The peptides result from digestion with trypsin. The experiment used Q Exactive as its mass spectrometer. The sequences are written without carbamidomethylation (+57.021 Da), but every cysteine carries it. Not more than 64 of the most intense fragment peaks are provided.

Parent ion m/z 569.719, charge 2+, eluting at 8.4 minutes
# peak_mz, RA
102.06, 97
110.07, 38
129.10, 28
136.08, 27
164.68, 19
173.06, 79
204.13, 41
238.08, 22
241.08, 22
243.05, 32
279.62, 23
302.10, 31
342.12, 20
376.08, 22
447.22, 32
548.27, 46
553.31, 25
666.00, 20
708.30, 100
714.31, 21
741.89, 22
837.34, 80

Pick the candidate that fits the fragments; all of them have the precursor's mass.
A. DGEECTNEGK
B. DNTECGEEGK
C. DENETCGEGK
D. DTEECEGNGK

Option A: DGEECTNEGK.

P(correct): 99%
Fragment assignments:
102.06,imm. E
129.10,y1-18
173.06,b2
204.13,y2
302.10,b3
447.22,y4
548.27,y5
708.30,y6
837.34,y7